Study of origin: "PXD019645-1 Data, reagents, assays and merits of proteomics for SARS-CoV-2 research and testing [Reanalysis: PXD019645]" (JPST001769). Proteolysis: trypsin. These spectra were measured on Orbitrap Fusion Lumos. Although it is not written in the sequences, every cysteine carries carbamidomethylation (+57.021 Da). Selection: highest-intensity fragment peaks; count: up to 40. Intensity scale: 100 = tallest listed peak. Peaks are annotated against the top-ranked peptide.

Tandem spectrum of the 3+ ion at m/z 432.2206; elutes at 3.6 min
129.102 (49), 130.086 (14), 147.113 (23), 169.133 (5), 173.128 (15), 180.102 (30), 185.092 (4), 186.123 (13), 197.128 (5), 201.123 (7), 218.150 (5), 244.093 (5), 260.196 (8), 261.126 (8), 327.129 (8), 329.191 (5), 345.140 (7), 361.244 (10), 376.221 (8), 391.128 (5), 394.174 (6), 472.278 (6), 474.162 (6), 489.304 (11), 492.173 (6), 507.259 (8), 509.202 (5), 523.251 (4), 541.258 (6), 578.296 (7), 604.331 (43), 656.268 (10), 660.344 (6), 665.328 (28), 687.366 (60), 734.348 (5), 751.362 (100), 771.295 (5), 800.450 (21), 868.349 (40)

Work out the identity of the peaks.
y1-H2O: 129.102
y1-NH3: 130.086
y1: 147.113
y3: 394.174
y4-NH3: 492.173
y4: 509.202
y5: 656.268
y6: 771.295
y7: 868.349

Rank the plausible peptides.
1. KLGKPDFDCSK [near certain, 99%]

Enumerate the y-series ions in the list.
y1, y3, y4, y5, y6 and y7.

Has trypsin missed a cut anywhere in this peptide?
The number of missed sites is 1: after K1.